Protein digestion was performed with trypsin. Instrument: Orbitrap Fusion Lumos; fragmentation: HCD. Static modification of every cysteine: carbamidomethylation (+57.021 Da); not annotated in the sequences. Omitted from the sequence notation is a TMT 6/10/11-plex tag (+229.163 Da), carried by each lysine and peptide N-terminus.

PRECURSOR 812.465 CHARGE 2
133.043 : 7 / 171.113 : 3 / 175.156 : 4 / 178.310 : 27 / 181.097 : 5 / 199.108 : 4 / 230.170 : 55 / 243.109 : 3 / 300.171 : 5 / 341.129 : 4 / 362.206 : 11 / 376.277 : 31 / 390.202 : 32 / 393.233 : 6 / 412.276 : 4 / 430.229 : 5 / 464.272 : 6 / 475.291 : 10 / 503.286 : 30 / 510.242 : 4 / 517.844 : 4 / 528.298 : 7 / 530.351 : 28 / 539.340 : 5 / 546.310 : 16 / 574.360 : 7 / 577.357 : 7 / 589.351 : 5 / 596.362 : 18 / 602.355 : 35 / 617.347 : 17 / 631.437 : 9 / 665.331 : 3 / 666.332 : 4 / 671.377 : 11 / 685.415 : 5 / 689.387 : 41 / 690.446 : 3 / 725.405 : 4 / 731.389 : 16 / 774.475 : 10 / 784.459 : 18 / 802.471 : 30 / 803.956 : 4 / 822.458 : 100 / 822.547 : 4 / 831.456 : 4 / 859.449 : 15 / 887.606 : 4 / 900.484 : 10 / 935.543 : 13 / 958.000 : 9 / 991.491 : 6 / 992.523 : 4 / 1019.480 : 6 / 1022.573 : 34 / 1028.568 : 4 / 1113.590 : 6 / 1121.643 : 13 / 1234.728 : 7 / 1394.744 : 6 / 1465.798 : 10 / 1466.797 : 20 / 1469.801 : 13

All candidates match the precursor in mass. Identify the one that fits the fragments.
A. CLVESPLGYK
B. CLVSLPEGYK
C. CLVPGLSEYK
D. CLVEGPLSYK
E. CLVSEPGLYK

Chosen: B (CLVSLPEGYK). b and y ion matches: 11 for A, 15 for B, 8 for C, 9 for D and 10 for E.

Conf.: firm
Peak identities: 133.043 is immonium C(cam), 230.170 is whole tag, 362.206 is a1+, 376.277 is y1+, 390.202 is b1+, 475.291 is a2+, 503.286 is b2+, 539.340 is y2+, 574.360 is a3+, 596.362 is y3+, 602.355 is b3+, 671.377 is b4-H2O+, 689.387 is b4+, 725.405 is y4+, 774.475 is a5+, 784.459 is b5-H2O+, 802.471 is b5+, 803.956 is precursor-NH3++, 822.458 is y5+, 935.543 is y6+, 1022.573 is y7+, 1028.568 is b7+, 1121.643 is y8+, 1234.728 is y9+